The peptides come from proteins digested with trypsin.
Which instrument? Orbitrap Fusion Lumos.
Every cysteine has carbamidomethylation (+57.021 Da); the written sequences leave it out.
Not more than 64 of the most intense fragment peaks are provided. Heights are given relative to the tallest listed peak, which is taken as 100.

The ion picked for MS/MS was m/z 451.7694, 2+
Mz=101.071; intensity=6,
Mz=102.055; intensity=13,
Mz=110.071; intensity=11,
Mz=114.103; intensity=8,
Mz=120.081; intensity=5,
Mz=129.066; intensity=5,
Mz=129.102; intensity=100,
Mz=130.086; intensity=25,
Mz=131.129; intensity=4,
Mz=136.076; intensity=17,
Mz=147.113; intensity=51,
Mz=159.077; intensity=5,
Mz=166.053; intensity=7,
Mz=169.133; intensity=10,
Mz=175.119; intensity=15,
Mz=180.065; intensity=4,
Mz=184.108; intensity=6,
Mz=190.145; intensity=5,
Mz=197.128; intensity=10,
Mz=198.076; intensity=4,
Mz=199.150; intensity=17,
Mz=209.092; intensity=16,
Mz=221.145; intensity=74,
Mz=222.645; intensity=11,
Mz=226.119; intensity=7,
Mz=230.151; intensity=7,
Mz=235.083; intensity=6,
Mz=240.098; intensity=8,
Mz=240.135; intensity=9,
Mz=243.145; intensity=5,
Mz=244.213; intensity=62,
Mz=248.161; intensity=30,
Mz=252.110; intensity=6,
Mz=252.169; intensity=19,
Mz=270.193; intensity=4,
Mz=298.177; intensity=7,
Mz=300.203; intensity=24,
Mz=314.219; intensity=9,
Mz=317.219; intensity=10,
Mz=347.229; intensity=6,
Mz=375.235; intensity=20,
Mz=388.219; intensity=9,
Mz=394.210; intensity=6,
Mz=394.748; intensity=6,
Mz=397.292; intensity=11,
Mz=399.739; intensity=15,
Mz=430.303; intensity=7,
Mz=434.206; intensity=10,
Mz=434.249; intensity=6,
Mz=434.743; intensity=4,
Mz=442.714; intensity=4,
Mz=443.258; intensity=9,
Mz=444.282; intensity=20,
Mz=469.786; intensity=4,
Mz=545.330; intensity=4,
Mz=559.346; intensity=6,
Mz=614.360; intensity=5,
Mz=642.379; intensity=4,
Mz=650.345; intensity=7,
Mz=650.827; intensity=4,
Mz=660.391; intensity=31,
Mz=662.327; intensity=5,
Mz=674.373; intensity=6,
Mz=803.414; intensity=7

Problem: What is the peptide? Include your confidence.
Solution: NKTEIGLK (very strong)

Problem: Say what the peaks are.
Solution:
147.113 y1
317.219 y3
430.303 y4
559.346 y5
660.391 y6
394.748 y7 2+
243.145 b2
129.102 y1-H2O
130.086 y1-NH3
642.379 y6-H2O
226.119 b2-NH3
443.258 precursor-NH3 2+
102.055 imm. E

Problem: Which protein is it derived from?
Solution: Adenylate kinase (AK, O96907), residues 45 to 52.

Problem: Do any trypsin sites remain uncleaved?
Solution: No cut occurred after K2, so the count is 1.

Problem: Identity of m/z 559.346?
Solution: The peak at m/z 559.346 belongs to y5, i.e. the last 5 residues (EIGLK), charge 1+.

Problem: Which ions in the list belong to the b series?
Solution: b2.